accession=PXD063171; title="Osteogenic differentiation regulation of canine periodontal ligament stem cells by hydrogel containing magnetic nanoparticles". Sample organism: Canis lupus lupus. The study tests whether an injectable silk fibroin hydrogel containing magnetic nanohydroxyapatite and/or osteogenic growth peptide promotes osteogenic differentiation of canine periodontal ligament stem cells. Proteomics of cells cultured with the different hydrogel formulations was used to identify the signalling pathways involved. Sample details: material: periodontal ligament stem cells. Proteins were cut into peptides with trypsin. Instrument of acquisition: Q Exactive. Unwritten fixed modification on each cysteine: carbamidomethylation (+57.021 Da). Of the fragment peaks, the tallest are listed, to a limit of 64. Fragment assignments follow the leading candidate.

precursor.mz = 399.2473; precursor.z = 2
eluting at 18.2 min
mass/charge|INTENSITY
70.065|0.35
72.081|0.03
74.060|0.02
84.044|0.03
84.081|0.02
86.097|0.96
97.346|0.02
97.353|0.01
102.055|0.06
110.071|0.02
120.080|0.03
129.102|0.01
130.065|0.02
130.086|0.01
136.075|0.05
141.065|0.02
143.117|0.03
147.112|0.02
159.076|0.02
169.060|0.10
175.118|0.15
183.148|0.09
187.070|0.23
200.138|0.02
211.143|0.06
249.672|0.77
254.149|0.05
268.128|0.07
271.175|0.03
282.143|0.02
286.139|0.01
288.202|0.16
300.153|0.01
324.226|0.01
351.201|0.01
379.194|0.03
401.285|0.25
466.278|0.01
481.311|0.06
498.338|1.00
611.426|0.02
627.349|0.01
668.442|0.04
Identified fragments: y1 at 175.118 | y2 at 288.202 | y3 at 401.285 | y4 at 498.338 | y4(2+) at 249.672 | y5 at 611.426 | y6 at 668.442 | b2 at 187.070 | b3 at 300.153 | y2-NH3 at 271.175 | y4-NH3 at 481.311 | b2-H2O at 169.060 | b3-H2O at 282.143 | b4-H2O at 379.194 | a1 at 102.055 | a2 at 159.076 | internal LP-CO at 183.148 | internal LP at 211.143 | internal LPL at 324.226 | imm. P at 70.065 | imm. E-H2O at 84.044 | imm. L/I at 86.097
Top hit: EGLPLLR (65%); else EGLLPLR (5%)
The peaks leave doubt about the order of one residue pair.
Precursor neutral mass: 796.480 Da